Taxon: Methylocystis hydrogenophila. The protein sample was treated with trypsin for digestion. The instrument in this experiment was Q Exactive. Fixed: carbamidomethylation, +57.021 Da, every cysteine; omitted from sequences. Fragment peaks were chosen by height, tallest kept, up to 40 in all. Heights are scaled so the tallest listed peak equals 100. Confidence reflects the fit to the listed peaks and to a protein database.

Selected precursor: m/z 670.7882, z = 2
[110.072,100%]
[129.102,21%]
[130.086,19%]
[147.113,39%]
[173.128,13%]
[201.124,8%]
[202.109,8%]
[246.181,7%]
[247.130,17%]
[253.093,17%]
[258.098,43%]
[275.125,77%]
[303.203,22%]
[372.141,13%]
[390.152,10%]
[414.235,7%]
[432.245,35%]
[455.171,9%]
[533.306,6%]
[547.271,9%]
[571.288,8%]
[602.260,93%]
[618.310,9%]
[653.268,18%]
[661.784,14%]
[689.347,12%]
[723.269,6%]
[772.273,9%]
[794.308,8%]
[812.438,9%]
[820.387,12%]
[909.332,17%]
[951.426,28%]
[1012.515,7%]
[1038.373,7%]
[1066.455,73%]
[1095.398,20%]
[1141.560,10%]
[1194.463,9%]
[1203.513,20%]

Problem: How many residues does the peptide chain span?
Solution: The peptide is 12 residues long.

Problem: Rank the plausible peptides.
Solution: HHDMMAADEGVK (confidence 0.99)

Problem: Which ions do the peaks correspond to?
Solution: 110.07 [H immonium]; 129.10 [y1-H2O]; 130.09 [y1-NH3]; 147.11 [y1]; 246.18 [y2]; 247.13 [a2]; 253.09 [int(HD)]; 275.13 [b2]; 303.20 [y3]; 372.14 [b3-H2O]; 390.15 [b3]; 414.24 [y4-H2O]; 432.25 [y4]; 455.17 [b8(2+)]; 547.27 [y5]; 602.26 [y11(2+)]; 618.31 [y6]; 661.78 [parent-H2O(2+)]; 689.35 [y7]; 723.27 [b6]; 794.31 [b7]; 820.39 [y8]; 909.33 [b8]; 951.43 [y9]; 1038.37 [b9]; 1066.46 [y10]; 1095.40 [b10]; 1194.46 [b11]; 1203.51 [y11]

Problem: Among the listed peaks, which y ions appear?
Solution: y1, y2, y3, y4, y5, y6, y7, y8, y9, y10 and y11.